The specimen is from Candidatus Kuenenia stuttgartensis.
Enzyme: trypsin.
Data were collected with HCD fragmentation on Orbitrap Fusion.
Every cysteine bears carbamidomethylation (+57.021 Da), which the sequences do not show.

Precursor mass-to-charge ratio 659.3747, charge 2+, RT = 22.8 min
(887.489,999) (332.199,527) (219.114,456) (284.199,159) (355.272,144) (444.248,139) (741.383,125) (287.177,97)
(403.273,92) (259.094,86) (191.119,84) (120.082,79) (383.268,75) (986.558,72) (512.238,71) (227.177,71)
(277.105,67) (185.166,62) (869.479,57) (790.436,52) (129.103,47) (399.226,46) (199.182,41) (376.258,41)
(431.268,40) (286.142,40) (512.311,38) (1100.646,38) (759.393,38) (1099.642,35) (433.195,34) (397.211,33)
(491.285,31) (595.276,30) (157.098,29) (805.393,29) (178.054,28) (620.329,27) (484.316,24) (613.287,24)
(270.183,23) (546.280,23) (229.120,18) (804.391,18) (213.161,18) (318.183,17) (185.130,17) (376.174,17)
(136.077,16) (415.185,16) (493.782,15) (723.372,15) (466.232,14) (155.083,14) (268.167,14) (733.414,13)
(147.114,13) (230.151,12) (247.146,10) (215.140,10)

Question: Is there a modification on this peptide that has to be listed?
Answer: No modifications to list.

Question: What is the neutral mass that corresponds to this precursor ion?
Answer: First m/z − 1.00728, then × 2: 1316.735 Da.

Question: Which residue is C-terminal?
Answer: Lysine (K)

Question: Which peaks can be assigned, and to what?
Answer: 120.082 = imm. F, 129.103 = y1-H2O, 147.114 = y1, 155.083 = internal PG, 185.130 = internal AL, 185.166 = internal LV-CO, 191.119 = a2, 213.161 = internal LV, 219.114 = b2, 230.151 = internal TK, 268.167 = internal PGI, 284.199 = internal ALV, 332.199 = b3, 376.258 = y3, 397.211 = internal PGIE, 403.273 = a4, 415.185 = internal GIED, 431.268 = b4, 444.248 = y8(2+), 491.285 = y4, 493.782 = y9(2+), 512.238 = internal PGIED, 613.287 = internal PGIEDT, 620.329 = y5, 733.414 = y6, 790.436 = y7, 869.479 = y8-H2O, 887.489 = y8, 986.558 = y9, 1099.642 = y10, 1100.646 = y10 iso1

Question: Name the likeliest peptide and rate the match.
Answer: FALVPGIEDTKK (0.99)

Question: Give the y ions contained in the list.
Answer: y1, y3, y4, y5, y6, y7, y8, y9 and y10.

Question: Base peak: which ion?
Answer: That peak, m/z 887.489, is y8: the last 8 residues (PGIEDTKK), charge 1+.